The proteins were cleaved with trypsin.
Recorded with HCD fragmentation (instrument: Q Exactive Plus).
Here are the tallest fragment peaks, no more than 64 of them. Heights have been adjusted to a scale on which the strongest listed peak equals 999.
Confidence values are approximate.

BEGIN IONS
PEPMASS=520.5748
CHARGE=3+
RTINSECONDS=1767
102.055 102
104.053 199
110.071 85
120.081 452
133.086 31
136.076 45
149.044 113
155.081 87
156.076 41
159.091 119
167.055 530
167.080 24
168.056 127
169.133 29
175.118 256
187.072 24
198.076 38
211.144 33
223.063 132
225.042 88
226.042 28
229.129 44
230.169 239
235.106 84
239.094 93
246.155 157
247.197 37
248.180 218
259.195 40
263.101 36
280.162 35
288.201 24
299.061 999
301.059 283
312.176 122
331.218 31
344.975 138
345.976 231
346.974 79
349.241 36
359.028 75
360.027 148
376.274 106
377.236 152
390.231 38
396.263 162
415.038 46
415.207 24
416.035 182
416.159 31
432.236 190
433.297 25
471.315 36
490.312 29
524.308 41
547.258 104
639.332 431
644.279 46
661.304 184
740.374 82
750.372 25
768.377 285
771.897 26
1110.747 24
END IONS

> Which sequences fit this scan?
[TMT6plex]-FFDEMNDWAR
ID confidence: firm
Runners-up: n/a

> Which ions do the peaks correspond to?
102.055 Imm-E; 104.053 Imm-M; 120.081 Imm-F; 159.091 Imm-W; 175.118 y1; 229.129 y2-NH3; 230.169 intact tag; 246.155 y2; 349.241 a1; 377.236 b1; 415.207 y3-NH3; 432.236 y3; 524.308 b2; 547.258 y4; 639.332 b3; 644.279 y5-NH3; 661.304 y5; 740.374 a4; 750.372 b4-H2O; 768.377 b4

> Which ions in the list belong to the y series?
y1, y2, y3, y4 and y5.

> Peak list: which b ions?
b1, b2, b3 and b4.

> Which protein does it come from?
Aspartate--tRNA(Asp/Asn) ligase (aspS, A0A5P6NDT0), residues 340 to 349.

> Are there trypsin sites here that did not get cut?
None present.